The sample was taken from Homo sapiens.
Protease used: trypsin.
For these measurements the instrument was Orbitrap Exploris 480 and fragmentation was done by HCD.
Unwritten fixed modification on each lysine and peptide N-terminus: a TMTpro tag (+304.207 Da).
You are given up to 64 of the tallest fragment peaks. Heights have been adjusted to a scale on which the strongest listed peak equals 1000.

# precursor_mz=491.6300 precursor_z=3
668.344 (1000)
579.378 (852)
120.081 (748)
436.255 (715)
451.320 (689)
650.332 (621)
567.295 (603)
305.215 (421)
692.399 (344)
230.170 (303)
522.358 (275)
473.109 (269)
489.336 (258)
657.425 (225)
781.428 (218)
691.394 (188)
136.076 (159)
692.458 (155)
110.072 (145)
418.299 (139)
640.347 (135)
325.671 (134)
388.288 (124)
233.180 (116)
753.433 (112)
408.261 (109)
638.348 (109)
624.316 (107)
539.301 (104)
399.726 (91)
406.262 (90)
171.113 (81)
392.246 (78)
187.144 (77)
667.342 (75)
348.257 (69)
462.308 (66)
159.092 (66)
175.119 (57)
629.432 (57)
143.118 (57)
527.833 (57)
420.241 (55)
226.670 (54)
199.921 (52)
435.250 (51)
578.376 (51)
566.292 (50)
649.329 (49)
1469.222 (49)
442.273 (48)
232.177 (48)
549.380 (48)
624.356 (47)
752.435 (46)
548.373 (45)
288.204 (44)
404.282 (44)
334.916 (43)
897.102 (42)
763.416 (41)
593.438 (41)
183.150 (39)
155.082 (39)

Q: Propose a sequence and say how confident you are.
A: MMTILGAK
Match probability: 99%

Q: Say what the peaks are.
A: 143.12 LG-CO internal, 171.11 LG internal, 305.22 intact tag, 408.26 a1, 436.26 b1, 451.32 y1, 522.36 y2, 539.30 a2, 567.30 b2, 579.38 y3, 640.35 a3, 650.33 b3-H2O, 668.34 b3, 692.46 y4, 753.43 a4, 763.42 b4-H2O, 781.43 b4

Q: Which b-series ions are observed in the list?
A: b1, b2, b3 and b4.

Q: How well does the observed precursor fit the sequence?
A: We calculate m/z 491.6323, so the error is -4.7 ppm.

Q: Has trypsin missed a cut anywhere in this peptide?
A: No missed cleavages.

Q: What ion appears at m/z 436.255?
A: The peak at m/z 436.255 is the ion b1, which here means the first residue (M), charge 1+.